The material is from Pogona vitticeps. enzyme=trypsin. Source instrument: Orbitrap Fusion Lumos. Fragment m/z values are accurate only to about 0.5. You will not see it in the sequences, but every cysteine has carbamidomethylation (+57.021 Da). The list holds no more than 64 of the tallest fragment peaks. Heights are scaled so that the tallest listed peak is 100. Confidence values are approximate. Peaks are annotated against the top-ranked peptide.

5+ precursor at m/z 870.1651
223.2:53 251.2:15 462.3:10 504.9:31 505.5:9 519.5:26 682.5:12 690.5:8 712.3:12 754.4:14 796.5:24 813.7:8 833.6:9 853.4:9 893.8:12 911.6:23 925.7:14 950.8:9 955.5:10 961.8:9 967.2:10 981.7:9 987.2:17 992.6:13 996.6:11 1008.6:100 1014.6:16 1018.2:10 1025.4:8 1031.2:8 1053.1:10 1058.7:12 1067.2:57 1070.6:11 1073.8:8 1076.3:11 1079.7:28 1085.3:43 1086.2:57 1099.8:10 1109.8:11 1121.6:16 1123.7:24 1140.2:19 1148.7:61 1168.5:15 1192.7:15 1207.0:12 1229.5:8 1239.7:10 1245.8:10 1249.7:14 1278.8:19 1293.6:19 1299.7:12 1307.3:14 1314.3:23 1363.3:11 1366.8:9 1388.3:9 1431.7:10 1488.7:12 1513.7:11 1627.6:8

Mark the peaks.
223.2 a2
251.2 b2
462.3 y4
504.9 y9^2
519.5 y5
682.5 y6
712.3 b6-NH3
796.5 y7
911.6 y8
1008.6 y9
1014.6 y27^3
1053.1 y28^3
1076.3 b28^3 or b9-H2O
1085.3 y29^3
1099.8 y20^2
1121.6 y10
1207.0 y32^3
1293.6 y12
1314.3 y23-H2O^2
1366.8 y24^2
1513.7 y14
1627.6 y29^2

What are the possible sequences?
1. SYNSYNDSYPDGHDSQYRPFMGHDGYGDLPDNYGSLSR (very high)

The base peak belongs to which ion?
The identity of the m/z 1008.6 peak is y9: the last 9 residues (PDNYGSLSR), charge 1+.